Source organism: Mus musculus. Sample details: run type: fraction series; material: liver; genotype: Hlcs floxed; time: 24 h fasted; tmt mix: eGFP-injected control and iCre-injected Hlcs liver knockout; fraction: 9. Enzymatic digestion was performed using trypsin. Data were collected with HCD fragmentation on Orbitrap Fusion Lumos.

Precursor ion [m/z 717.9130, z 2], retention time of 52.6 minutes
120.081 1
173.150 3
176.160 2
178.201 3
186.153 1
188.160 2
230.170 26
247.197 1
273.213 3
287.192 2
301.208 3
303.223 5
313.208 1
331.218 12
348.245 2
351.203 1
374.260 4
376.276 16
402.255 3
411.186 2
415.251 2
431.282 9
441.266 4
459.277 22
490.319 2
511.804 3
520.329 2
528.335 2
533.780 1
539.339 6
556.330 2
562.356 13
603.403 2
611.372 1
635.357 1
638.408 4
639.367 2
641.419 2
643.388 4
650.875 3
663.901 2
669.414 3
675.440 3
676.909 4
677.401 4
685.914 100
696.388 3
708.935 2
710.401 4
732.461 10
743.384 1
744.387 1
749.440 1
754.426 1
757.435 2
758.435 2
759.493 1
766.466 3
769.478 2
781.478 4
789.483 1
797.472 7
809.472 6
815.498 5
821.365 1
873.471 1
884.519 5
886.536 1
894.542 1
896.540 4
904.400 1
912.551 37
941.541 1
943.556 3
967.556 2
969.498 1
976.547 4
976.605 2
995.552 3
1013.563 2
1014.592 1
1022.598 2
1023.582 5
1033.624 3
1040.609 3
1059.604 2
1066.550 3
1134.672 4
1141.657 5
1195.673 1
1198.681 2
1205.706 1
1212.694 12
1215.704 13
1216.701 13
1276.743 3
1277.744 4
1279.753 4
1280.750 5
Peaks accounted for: 685.91 prec-CH4SO(2+); 912.55 y6-CH4SO; 230.17 whole tag; 459.28 b2; 376.28 y1; 562.36 y2; 331.22 b1; 732.46 y4; 431.28 a2; 809.47 b6-CH4SO; 303.22 a1; 815.50 y5-CH4SO; 441.27 b2-H2O; 976.55 y6; 1040.61 y7-CH4SO; 995.55 b7-CH4SO; 675.44 y3; 696.39 b5-CH4SO; 639.37 b4-CH4SO; 528.34 a3; 556.33 b3; 873.47 b6
Call: (+229.16)-TQPM(+15.99)GLWK(+229.16)
Estimated confidence: high, 99%
Mods: a TMT 6/10/11-plex tag on the N-terminus, oxidation on M4 and a TMT 6/10/11-plex tag on K8; Elemental formula: C60[13C]8H109N13[15N]2O16S; Explained intensity: 57%; Bond coverage: 7 of 7; Protein match: Alpha-methylacyl-CoA racemase (Amacr, O09174); Location: 197-204; Organism: Mus musculus